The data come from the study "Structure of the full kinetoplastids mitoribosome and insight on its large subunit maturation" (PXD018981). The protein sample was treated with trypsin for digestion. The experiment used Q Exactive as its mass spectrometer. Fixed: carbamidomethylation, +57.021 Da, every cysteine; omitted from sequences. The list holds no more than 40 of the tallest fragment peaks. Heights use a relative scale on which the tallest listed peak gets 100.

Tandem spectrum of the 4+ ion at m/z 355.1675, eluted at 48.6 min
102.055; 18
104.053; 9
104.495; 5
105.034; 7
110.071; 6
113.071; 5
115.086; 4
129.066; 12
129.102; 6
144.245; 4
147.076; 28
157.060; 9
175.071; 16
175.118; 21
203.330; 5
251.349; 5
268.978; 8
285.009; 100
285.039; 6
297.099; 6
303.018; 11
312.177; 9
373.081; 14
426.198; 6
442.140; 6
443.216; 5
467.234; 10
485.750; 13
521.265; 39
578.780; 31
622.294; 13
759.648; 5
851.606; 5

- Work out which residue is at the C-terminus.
  Arginine, symbol R.

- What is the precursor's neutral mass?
  (m/z − 1.00728) × 4 = 1416.641 Da.

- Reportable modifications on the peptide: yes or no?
  None to report.

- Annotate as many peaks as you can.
  y(1) +R = 175.118 | y(2) +H = 312.177 | y(3) +M = 443.216 | y(7)(2+) = 485.750 | y(8)(2+) +A = 521.265 | y(9)(2+) +D = 578.780 | y(10)(2+) +S = 622.294 | b(2) +SS = 175.071 | b(2)-18 = 157.060 | a(2) = 147.076 | Imm-E = 102.055 | Imm-M = 104.053 | Imm-H = 110.071

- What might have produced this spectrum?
  SSSDAIREEMHR
Confidence in the match: almost certain, 99%
Lower-ranked matches: none

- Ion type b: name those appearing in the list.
  b2.

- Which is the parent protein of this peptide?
  Uncharacterized protein (C3747_19g297, A0A2V2XA37, Trypanosoma cruzi), residues 85 to 96 (other genes whose proteins hold it: 1).

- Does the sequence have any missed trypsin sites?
  No cut occurred after R7, so the count is 1.